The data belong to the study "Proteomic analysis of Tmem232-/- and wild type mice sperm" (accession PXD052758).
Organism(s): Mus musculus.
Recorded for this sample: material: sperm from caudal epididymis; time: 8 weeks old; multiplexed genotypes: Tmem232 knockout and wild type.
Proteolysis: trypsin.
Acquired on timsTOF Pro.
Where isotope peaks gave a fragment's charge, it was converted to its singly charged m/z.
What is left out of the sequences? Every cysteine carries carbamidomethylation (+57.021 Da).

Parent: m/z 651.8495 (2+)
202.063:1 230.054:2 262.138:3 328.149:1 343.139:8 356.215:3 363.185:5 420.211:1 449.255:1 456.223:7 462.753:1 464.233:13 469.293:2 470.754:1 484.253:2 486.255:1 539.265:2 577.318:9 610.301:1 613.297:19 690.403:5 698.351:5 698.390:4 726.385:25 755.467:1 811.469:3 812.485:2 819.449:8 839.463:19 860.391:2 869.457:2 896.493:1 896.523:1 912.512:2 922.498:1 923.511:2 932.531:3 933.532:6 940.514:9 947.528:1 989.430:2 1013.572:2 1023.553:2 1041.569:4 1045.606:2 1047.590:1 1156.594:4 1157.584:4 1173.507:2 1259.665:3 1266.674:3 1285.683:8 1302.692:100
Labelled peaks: none
Best match: unidentified